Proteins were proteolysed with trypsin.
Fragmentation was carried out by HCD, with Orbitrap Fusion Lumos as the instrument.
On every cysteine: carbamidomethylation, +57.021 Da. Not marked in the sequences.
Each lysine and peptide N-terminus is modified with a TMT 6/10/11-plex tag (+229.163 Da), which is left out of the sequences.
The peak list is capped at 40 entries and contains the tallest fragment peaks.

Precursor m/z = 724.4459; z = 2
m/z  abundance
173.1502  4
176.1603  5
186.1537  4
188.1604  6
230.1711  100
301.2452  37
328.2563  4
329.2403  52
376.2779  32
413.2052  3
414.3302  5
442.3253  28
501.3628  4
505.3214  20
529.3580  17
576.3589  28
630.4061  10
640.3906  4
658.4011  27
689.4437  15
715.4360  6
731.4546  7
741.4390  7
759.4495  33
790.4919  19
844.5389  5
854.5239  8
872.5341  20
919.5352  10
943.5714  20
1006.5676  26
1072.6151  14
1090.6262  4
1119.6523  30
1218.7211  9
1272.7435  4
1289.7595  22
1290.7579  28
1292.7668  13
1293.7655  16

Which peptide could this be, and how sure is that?
VLSETLAEK
P(correct): 0.99
Other contenders: n/a

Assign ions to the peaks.
376.2779: y1
505.3214: y2
576.3589: y3
689.4437: y4
790.4919: y5
919.5352: y6
1006.5676: y7
1119.6523: y8
329.2403: b1
442.3253: b2
529.3580: b3
658.4011: b4
759.4495: b5
872.5341: b6
943.5714: b7
1072.6151: b8
640.3906: b4-H2O
741.4390: b5-H2O
854.5239: b6-H2O
301.2452: a1
414.3302: a2
501.3628: a3
630.4061: a4
731.4546: a5
844.5389: a6
715.4360: precursor-H2O++
230.1711: cleaved tag

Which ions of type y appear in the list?
y1, y2, y3, y4, y5, y6, y7 and y8.

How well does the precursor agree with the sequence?
A theoretical m/z of 724.4422 puts the error at +5.0 ppm.